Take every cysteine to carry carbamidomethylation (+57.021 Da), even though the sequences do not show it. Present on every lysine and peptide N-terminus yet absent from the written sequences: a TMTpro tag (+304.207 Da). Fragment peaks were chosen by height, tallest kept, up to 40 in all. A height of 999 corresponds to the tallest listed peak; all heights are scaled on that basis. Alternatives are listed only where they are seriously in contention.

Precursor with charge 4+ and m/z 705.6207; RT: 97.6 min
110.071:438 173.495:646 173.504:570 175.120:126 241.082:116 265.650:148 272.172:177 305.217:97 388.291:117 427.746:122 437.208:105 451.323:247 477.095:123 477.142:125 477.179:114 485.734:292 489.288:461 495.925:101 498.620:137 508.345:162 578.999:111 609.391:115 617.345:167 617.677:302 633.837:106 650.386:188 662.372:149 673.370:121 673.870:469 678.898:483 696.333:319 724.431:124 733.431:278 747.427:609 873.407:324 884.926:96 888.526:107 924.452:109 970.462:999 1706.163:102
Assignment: TILRPEVGEGHIQDPPESQEQR - probable
Modifications: only the fixed ones; Matched intensity: 45%; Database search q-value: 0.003; Protein match: Gem-associated protein 7 (Gemin7, Q9CWY4); Taxon: Mus musculus; Stretches of unproven order: T1-E9, I12-Q13, P16-Q21
Assignments: y1 at 175.120 | y7 at 873.407 | y7^2 at 437.208 | y8 at 970.462 | y8^2 at 485.734 | b9^2 at 650.386 | b10^2 at 678.898 | b11^2 at 747.427 | b11^3 at 498.620 | b13^3 at 578.999 | b14^3 at 617.345 | imm. H at 110.071 | cleaved tag at 305.217 | b14^3 iso1 at 617.677

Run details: Origin (species): Mus musculus. The study tests whether the microbial metabolite imidazole propionate (ImP) drives atherosclerosis through the imidazoline-1 receptor in myeloid cells. Mouse bone marrow-derived macrophages and embryonic fibroblasts were treated in vitro with or without ImP (10 µM), with or without the receptor antagonist AGN192403, for 3 h, then analysed by proteomics and phosphoproteomics. The digest was prepared with trypsin. Fragmentation was carried out by HCD, with Orbitrap Fusion as the instrument.